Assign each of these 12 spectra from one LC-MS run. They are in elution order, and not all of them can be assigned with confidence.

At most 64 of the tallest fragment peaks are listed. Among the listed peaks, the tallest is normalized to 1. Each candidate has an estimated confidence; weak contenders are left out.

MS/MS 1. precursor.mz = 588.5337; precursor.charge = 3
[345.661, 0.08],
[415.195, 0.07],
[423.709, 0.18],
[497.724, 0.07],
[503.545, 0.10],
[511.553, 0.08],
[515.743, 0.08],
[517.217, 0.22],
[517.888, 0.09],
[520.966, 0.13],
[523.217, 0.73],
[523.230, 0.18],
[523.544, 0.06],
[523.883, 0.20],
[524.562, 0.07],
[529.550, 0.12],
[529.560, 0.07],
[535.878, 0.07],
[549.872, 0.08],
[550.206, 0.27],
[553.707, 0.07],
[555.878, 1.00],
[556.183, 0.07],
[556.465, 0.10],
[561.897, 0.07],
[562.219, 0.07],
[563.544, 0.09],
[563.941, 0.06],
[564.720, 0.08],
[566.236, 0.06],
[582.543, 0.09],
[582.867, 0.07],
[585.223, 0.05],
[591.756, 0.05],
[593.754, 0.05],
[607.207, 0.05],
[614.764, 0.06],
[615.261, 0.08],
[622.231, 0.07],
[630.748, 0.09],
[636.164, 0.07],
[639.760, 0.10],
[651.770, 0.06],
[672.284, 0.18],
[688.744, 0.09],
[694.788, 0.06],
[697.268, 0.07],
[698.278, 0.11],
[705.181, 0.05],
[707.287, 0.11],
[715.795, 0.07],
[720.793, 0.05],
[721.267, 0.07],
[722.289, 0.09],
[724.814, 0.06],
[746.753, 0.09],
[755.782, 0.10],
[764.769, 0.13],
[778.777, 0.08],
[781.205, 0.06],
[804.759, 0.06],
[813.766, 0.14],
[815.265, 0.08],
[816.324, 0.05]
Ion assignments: 345.661: y5 2+, 423.709: y6 2+ +R, 564.720: y8 2+ +S(+79.97)D, 622.231: y9 2+ +D, 813.766: y12 2+ +S(+79.97)DT, 636.164: b5, 415.195: y6-NH3 2+, 515.743: y8-H3PO4 2+, 721.267: y11-H2O 2+, 764.769: y12-H3PO4 2+, 804.759: y12-H2O 2+, 705.181: b6-H3PO4, 688.744: b11-H3PO4 2+, 555.878: prec-H3PO4 3+, 582.543: prec-H2O 3+, 582.867: prec-NH3 3+
Ranking:
- HS(+79.97)DTDS(+79.97)DRREDDR, probability 0.55
- HSDT(+79.97)DS(+79.97)DRREDDR, probability 0.40

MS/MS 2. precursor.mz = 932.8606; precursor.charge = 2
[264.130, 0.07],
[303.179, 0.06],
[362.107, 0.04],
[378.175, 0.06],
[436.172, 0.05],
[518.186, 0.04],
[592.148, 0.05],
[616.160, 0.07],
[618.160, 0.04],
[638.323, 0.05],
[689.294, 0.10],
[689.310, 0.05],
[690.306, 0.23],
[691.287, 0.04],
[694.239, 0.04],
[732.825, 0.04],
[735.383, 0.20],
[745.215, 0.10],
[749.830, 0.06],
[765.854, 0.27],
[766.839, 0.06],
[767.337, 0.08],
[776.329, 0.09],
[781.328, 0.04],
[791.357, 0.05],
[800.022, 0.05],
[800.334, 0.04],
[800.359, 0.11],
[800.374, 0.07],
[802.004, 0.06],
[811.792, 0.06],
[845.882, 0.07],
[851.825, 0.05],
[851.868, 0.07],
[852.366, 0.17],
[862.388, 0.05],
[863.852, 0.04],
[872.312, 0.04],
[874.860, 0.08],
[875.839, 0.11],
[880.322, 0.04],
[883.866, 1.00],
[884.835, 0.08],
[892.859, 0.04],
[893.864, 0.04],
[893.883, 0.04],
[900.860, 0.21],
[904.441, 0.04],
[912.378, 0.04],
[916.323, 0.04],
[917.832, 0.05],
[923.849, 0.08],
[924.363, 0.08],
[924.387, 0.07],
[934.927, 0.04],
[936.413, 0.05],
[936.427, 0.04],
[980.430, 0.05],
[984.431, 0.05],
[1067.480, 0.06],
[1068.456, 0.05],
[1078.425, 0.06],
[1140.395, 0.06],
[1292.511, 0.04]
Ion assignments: 303.179: y3 +AGR, 689.310: y6 +PC(+57.02)E, 776.329: y7 +S, 904.441: y8 +K, 616.160: b5, 745.215: b6 +E, 766.839: y14-H3PO4 2+, 880.322: y15-H2O 2+, 518.186: b5-H3PO4, 1078.425: b10-H3PO4, 883.866: prec-H3PO4 2+, 900.860: prec-CH4SO 2+, 923.849: prec-H2O 2+, 924.363: prec-NH3 2+, 767.337: y14-H3PO4 2+ iso1
Ranking:
- SM(+15.99)S(+79.97)VDETDKSPC(+57.02)EAGR, probability 0.65
- S(+79.97)M(+15.99)SVDETDKSPC(+57.02)EAGR, probability 0.20
- something else, probability 0.15

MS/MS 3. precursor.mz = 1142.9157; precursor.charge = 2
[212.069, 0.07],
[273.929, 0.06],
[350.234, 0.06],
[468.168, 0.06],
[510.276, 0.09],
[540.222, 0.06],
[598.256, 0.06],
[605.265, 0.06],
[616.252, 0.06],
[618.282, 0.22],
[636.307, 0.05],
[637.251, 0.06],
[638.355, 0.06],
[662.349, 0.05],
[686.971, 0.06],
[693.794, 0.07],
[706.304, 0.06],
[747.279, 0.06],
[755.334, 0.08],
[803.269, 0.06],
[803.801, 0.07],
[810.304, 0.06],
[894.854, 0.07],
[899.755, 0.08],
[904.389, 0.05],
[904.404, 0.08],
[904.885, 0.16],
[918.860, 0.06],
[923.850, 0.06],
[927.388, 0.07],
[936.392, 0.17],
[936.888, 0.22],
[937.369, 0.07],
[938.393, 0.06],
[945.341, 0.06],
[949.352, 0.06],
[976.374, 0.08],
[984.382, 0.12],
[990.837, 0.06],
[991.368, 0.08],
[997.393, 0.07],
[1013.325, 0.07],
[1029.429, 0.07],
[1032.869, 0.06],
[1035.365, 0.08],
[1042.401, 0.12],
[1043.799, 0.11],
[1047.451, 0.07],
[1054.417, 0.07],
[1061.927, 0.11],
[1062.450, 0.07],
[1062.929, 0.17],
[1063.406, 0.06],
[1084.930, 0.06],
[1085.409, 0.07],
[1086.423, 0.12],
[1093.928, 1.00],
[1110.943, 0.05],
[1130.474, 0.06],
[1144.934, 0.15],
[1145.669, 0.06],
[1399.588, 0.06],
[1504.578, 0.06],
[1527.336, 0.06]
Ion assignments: 618.282: y5, 755.334: y6 +H, 976.374: y16 2+, 927.388: y16-H3PO4 2+, 803.269: b7-H2O, 1093.928: prec-H3PO4 2+
Ranking:
- MSDPNM(+15.99)EANS(+79.97)HYGHNDDVR, probability 0.60
- something else, probability 0.40

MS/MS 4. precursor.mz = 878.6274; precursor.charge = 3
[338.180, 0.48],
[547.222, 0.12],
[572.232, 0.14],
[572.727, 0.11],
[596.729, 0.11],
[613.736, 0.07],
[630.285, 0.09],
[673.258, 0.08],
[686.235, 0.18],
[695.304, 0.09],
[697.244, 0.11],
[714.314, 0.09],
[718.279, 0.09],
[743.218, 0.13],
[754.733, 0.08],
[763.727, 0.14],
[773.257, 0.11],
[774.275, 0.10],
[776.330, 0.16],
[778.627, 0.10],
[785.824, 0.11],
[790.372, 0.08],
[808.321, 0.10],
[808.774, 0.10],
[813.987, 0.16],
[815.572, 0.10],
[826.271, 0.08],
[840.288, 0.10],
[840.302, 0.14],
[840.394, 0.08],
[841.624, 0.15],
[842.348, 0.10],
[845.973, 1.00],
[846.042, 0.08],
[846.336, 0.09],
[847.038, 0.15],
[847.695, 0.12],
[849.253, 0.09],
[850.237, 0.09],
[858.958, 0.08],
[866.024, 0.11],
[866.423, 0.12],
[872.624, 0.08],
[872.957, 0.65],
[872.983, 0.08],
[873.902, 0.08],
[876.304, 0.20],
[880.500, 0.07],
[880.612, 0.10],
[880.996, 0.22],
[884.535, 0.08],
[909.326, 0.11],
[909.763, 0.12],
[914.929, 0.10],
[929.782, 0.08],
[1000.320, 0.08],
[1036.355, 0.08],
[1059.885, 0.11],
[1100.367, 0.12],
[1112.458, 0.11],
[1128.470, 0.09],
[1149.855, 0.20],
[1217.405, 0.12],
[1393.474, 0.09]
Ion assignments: 338.180: y2 +YR, 776.330: y6, 613.736: y10 2+, 1393.474: y11 +S(+79.97), 697.244: y11 2+, 929.782: b15 2+, 547.222: y9-H2O 2+, 572.232: b10-H3PO4 2+, 845.973: prec-H3PO4 3+, 872.624: prec-H2O 3+, 872.957: prec-NH3 3+
Ranking:
- NSDRS(+79.97)EDGYHS(+79.97)DGDYGEHDYR, probability 0.15
- NS(+79.97)DRSEDGYHS(+79.97)DGDYGEHDYR, probability 0.15
- NSDRS(+79.97)EDGYHSDGDY(+79.97)GEHDYR, probability 0.10
- NS(+79.97)DRSEDGYHSDGDY(+79.97)GEHDYR, probability 0.10
- something else, probability 0.50

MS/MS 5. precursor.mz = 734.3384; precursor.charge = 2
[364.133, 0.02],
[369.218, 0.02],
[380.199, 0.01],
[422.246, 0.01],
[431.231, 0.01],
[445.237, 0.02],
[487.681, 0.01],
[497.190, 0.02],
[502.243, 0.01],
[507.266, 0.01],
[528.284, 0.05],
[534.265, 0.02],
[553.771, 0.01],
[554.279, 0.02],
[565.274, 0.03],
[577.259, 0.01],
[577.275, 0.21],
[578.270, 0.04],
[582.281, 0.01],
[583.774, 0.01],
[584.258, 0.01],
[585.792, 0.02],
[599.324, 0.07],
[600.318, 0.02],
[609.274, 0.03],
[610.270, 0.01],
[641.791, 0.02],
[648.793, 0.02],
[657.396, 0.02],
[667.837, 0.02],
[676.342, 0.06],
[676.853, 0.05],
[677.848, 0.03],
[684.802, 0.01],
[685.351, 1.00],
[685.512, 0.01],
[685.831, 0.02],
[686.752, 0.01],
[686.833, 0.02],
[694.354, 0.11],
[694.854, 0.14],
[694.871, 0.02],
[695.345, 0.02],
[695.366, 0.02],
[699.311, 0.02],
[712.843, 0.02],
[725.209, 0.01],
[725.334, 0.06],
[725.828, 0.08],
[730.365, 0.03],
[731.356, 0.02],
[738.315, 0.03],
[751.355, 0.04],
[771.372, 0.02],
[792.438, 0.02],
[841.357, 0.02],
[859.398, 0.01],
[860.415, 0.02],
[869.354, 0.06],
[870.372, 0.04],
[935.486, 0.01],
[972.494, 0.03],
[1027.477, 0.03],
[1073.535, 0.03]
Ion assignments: 599.324: y5, 730.365: y6 +M, 859.398: y7 +E, 972.494: y8 +I, 1073.535: y9 +T, 609.274: b5, 738.315: b6 +E, 869.354: b7 +M, 771.372: b7-H3PO4, 841.357: a7, 685.351: prec-H3PO4 2+, 725.334: prec-H2O 2+, 725.828: prec-NH3 2+
Ranking:
- RAS(+79.97)TIEMPQQAR, probability 0.85
- something else, probability 0.15

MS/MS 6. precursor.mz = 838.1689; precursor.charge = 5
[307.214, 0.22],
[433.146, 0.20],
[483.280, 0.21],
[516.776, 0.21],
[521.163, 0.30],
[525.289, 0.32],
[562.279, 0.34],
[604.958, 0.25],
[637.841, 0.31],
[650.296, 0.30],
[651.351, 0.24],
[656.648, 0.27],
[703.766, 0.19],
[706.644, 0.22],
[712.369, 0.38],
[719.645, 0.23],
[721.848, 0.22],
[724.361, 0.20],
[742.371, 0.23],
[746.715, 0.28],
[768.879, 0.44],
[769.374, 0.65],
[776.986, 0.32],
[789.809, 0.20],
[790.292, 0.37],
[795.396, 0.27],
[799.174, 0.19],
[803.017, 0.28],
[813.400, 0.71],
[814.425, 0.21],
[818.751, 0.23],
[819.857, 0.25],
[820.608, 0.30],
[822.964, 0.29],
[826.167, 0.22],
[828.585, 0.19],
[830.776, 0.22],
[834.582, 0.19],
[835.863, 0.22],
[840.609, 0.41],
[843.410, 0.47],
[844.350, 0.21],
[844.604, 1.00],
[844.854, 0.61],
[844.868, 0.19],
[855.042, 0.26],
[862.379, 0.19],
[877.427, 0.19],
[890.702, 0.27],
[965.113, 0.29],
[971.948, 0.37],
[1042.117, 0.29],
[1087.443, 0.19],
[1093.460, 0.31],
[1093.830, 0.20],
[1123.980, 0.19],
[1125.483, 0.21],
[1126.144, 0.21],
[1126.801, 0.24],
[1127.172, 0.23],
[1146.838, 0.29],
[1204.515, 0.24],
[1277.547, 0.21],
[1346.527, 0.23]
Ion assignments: 525.289: y9 2+, 637.841: y11 2+ +PQ, 768.879: y13 2+ +DM(+15.99), 604.958: y15 3+ +EF, 1125.483: y29 3+, 742.371: b8, 813.400: b9 +A, 516.776: y9-NH3 2+, 724.361: b8-H2O, 795.396: b9-H2O, 834.582: prec-H2O 5+
Ranking:
- GSGEKPVSAPGDDTESLHS(+79.97)QGEEEFDM(+15.99)PQPPHGHVLHR, probability 0.20
- GSGEKPVSAPGDDTES(+79.97)LHSQGEEEFDM(+15.99)PQPPHGHVLHR, probability 0.20
- GSGEKPVSAPGDDT(+79.97)ESLHSQGEEEFDM(+15.99)PQPPHGHVLHR, probability 0.15
- something else, probability 0.45

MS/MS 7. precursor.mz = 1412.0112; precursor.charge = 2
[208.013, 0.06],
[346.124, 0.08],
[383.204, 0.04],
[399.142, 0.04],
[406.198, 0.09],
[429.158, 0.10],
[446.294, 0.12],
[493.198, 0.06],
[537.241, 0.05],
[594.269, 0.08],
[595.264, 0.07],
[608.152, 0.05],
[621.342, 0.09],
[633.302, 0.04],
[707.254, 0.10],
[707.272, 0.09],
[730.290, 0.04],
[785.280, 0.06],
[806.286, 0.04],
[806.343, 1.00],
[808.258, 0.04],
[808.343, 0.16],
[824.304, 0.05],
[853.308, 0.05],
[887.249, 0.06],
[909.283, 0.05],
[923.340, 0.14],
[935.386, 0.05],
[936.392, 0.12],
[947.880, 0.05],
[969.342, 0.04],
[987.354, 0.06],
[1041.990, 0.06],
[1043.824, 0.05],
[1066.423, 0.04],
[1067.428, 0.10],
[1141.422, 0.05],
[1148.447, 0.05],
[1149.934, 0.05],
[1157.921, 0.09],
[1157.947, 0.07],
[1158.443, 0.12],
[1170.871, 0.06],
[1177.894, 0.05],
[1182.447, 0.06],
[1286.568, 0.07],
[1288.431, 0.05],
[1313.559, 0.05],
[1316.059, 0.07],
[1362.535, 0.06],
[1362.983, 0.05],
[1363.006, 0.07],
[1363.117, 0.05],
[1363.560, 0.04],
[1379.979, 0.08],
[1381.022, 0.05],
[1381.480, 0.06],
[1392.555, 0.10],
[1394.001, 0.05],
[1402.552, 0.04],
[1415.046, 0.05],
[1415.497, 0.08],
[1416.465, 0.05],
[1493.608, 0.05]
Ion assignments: 406.198: y4, 537.241: y5 +M, 594.269: y6 +G, 806.343: y8 +PD, 935.386: y9 +E, 493.198: b5-H3PO4, 824.304: b8-H3PO4, 987.354: b9-H3PO4, 1363.006: prec-H3PO4 2+, 429.158: int PESD
Ranking:
- (-17.03)-QNST(+79.97)PESDYDNTPNDM(+15.99)EPDGMGSSR, probability 0.50
- (-17.03)-QNS(+79.97)TPESDYDNTPNDM(+15.99)EPDGMGSSR, probability 0.20
- (-17.03)-QNSTPES(+79.97)DYDNTPNDM(+15.99)EPDGMGSSR, probability 0.10
- (-17.03)-QNSTPESDYDNT(+79.97)PNDM(+15.99)EPDGMGSSR, probability 0.05
- something else, probability 0.15

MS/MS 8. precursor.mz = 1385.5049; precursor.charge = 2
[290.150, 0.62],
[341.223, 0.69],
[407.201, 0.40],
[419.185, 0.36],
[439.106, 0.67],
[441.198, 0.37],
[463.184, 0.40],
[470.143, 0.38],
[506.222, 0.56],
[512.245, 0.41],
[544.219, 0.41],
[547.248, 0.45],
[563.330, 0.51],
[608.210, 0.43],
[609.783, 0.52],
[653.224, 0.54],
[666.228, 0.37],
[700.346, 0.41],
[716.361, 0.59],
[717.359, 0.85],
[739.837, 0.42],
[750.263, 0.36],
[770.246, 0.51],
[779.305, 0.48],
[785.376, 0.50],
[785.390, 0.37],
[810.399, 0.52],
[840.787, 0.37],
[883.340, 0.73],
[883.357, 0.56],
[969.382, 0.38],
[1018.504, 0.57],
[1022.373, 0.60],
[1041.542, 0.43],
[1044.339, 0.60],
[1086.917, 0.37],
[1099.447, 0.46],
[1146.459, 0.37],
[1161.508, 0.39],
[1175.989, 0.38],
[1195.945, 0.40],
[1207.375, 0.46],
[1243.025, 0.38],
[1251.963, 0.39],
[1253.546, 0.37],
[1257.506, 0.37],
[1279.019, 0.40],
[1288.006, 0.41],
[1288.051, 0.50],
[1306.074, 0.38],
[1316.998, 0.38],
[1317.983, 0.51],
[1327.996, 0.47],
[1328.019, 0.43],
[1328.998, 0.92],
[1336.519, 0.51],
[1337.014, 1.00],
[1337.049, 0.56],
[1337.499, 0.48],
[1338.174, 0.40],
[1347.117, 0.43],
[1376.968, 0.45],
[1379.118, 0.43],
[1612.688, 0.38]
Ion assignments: 290.150: y2 +DR, 419.185: y3 +E, 506.222: y4 +S, 716.361: y6 +PL, 883.357: y7 +S(+79.97), 785.376: y7-H3PO4, 1336.519: prec-H3PO4 2+, 1337.014: prec-H3PO4 2+ iso1
Ranking:
- GLNGC(+57.02)ESPDADDY(+79.97)FEHS(+79.97)PLSEDR, probability 0.50
- GLNGC(+57.02)ES(+79.97)PDADDYFEHS(+79.97)PLSEDR, probability 0.10
- something else, probability 0.40

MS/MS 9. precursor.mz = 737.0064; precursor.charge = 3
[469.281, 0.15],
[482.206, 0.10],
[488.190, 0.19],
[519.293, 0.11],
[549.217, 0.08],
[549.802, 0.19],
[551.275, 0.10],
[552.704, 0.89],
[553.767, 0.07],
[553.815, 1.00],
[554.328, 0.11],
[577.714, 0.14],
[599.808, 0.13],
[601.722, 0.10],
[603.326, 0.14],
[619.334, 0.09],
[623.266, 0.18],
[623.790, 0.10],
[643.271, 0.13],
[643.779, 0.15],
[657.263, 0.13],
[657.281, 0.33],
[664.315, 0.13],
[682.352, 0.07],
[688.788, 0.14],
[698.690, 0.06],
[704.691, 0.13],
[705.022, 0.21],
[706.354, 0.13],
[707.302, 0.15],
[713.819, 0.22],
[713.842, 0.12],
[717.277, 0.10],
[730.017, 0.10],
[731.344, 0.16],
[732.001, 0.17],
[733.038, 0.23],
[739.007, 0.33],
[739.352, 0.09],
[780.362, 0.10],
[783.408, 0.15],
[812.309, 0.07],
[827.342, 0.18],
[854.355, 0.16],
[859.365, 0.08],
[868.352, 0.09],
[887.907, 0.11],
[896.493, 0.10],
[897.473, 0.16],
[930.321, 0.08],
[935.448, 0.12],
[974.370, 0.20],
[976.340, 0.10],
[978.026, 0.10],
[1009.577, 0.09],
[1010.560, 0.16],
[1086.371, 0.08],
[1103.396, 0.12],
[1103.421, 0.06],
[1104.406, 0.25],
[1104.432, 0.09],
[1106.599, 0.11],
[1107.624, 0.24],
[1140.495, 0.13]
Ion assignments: 519.293: y4, 682.352: y5 +Y, 783.408: y6 +T, 896.493: y7 +I, 1009.577: y8 +I, 553.815: y9 2+ +P, 731.344: b6, 974.370: b7 +Y(+79.97), 1103.396: b8 +E, 657.281: b10 2+ +PI, 713.819: b11 2+ +I, 1086.371: b8-NH3
Ranking:
- KRSEDDY(+79.97)EPIITYQFPK, probability 0.95

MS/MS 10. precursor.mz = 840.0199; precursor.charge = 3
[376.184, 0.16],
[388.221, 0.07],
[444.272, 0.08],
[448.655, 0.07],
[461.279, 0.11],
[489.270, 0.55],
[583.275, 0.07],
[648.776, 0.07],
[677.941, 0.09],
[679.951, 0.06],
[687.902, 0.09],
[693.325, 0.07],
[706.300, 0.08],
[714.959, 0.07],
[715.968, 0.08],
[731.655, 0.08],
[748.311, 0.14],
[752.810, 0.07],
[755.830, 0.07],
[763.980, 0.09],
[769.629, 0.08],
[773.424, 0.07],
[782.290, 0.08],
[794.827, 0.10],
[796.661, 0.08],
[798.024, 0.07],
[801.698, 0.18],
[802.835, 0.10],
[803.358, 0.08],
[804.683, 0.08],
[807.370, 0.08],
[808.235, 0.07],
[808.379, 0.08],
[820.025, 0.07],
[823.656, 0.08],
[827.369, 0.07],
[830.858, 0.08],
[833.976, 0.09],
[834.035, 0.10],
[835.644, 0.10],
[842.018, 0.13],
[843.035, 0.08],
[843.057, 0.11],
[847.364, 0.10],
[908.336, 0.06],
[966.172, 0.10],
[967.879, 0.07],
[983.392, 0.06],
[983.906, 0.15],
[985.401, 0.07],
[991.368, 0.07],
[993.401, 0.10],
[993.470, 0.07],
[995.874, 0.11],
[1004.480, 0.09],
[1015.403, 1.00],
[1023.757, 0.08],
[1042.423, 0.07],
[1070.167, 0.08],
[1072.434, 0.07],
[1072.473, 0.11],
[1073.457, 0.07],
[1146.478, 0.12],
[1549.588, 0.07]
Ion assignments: 1015.403: y17 2+, 376.184: b3 +LDF, 489.270: b4 +L, 461.279: a4, 807.370: prec-H3PO4 3+, 834.035: prec-H2O 3+
Ranking:
- LDFLPEM(+15.99)M(+15.99)VDHC(+57.02)SLNSS(+79.97)PVSK, probability 0.30
- LDFLPEM(+15.99)M(+15.99)VDHC(+57.02)SLNS(+79.97)SPVSK, probability 0.15
- LDFLPEM(+15.99)M(+15.99)VDHC(+57.02)S(+79.97)LNSSPVSK, probability 0.10
- something else, probability 0.45

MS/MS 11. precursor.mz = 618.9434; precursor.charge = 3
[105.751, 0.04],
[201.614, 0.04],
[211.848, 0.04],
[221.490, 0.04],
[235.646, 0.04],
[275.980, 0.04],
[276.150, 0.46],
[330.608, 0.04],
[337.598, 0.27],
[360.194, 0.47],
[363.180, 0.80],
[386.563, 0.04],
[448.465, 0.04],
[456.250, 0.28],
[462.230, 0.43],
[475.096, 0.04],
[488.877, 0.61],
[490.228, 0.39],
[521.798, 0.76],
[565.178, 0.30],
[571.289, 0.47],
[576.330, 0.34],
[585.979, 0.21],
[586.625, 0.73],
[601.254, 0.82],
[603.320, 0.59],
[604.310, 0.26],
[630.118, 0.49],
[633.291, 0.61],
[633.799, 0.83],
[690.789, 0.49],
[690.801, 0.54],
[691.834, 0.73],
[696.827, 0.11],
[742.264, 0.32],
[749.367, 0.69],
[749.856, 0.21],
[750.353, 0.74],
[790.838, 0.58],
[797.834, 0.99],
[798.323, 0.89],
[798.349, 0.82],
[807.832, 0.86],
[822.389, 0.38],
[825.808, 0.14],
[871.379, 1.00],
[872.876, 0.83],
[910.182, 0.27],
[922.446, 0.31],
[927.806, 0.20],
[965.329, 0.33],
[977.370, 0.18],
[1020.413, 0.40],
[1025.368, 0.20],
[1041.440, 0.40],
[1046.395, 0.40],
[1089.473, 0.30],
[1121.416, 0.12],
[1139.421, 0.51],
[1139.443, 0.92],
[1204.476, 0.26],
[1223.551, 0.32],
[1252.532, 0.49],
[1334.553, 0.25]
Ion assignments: 276.150: y2 +EK, 742.264: y6, 1139.443: y9 +PHY, 1252.532: y10 +L, 690.789: y11 2+ +Q, 797.834: y13 2+ +DV, 871.379: y14 2+ +F, 603.320: b5, 1025.368: y8-NH3, 1121.416: y9-H2O, 822.389: y14-H3PO4 2+, 490.228: int FDVQ, 565.178: int PHYS(+79.97)
Ranking:
- IFDVQLPHYS(+79.97)PSDEK, probability 0.45
- IFDVQLPHY(+79.97)SPSDEK, probability 0.40
- IFDVQLPHYSPS(+79.97)DEK, probability 0.15

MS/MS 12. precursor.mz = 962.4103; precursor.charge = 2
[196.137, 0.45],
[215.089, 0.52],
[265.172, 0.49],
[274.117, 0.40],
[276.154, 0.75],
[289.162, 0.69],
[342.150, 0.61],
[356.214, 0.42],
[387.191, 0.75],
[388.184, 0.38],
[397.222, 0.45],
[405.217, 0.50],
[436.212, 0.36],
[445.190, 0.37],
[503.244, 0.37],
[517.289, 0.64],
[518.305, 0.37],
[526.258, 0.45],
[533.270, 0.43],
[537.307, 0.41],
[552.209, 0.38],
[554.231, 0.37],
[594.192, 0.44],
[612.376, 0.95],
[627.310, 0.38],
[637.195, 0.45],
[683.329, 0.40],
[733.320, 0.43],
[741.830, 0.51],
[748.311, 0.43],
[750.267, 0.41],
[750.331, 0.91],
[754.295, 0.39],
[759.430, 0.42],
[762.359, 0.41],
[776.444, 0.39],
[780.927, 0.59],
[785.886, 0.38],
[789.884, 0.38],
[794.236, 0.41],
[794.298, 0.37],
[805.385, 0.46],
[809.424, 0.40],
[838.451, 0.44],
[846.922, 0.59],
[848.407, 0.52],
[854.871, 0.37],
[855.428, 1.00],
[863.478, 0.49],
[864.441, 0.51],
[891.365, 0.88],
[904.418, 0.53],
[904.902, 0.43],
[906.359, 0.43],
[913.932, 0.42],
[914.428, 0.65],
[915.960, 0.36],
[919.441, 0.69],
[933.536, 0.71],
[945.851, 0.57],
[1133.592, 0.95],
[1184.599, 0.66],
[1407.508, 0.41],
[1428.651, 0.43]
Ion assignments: 276.154: y2 +EK, 517.289: y4 +LQ, 759.430: y6 +EI, 919.441: y7 +C(+57.02), 1428.651: y11, 1407.508: b11, 387.191: y3-NH3, 612.376: y5-H2O, 526.258: b5-H3PO4, 627.310: b6-H3PO4, 794.298: b7-H3PO4
Ranking:
- LTNS(+79.97)QTS(+79.97)LC(+57.02)EILQEK, probability 0.45
- LTNS(+79.97)QT(+79.97)SLC(+57.02)EILQEK, probability 0.35
- LT(+79.97)NSQTS(+79.97)LC(+57.02)EILQEK, probability 0.05
- LT(+79.97)NSQT(+79.97)SLC(+57.02)EILQEK, probability 0.05

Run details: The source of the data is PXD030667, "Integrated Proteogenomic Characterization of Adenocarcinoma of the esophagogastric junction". Source species: Homo sapiens. Protease for the digest: trypsin. Recorded on autoflex.